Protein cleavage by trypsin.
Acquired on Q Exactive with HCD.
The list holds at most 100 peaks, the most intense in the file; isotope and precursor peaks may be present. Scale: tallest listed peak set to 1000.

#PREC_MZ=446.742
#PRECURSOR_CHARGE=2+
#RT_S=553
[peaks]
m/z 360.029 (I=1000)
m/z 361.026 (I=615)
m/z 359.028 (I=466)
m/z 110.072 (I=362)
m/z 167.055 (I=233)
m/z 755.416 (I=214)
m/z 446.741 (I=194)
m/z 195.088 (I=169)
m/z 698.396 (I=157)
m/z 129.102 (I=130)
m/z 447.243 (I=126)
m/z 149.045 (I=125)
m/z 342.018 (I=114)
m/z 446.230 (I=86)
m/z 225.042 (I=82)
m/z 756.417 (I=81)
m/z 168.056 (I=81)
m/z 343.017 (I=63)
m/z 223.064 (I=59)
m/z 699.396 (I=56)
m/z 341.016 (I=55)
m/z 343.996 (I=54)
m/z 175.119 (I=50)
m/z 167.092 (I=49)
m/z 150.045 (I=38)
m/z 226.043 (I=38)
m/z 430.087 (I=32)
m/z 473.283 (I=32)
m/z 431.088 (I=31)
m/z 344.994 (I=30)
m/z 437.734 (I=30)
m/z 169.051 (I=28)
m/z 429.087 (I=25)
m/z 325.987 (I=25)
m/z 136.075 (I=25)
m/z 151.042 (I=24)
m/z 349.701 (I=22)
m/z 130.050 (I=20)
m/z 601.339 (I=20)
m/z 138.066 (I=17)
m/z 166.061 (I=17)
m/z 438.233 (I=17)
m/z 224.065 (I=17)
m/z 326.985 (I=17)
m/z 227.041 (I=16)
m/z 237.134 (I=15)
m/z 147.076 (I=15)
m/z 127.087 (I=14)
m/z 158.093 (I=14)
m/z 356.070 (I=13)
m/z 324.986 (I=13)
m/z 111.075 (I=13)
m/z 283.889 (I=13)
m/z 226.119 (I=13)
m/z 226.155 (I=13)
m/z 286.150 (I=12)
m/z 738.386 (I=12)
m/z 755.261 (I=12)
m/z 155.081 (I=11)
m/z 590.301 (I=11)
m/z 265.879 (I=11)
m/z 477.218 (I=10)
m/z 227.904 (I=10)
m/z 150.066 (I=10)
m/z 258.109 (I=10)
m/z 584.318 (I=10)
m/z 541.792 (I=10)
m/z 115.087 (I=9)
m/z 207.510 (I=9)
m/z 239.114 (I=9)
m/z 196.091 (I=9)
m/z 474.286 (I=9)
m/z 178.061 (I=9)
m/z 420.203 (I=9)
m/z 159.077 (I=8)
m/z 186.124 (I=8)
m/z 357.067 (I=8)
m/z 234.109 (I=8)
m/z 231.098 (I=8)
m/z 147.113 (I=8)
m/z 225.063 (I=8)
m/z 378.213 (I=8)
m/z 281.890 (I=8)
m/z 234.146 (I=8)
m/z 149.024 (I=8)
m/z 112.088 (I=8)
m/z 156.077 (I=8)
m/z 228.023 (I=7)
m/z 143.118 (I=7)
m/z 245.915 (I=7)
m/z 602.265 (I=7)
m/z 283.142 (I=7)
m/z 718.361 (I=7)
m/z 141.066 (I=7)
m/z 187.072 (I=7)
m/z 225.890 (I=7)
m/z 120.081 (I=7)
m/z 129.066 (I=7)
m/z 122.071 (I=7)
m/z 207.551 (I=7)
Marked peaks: 175.119 [y1+] | 473.283 [y4+] | 601.339 [y5+] | 698.396 [y6+] | 349.701 [y6++] | 755.416 [y7+] | 378.213 [y7++] | 195.088 [b2+] | 420.203 [b4+] | 477.218 [b5+] | 239.114 [b5++] | 590.301 [b6+] | 718.361 [b7+] | 158.093 [y1-NH3+] | 286.150 [y2-NH3+] | 584.318 [y5-NH3+] | 738.386 [y7-NH3+] | 167.092 [a2+] | 437.734 [precursor-H2O++] | 446.741 [precursor++] | 283.142 [GPQ internal] | 110.072 [imm(H)] | 112.088 [imm(R-NH3)] | 111.075 [imm(H) 13C] | 196.091 [b2+ 13C] | 438.233 [precursor-H2O++ 13C] | 447.243 [precursor++ 13C] | 474.286 [y4+ 13C] | 699.396 [y6+ 13C] | 756.417 [y7+ 13C]
Proposed peptides:
1. HGPQGLQR [99%]
Modifications: none
Chemical formula: C37H61N15O11
Theoretical neutral mass: 891.4675 Da
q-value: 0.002
Observed mass: 891.469 Da
Cleavage: one end was not made by the enzyme
Residues the ladder does not order: none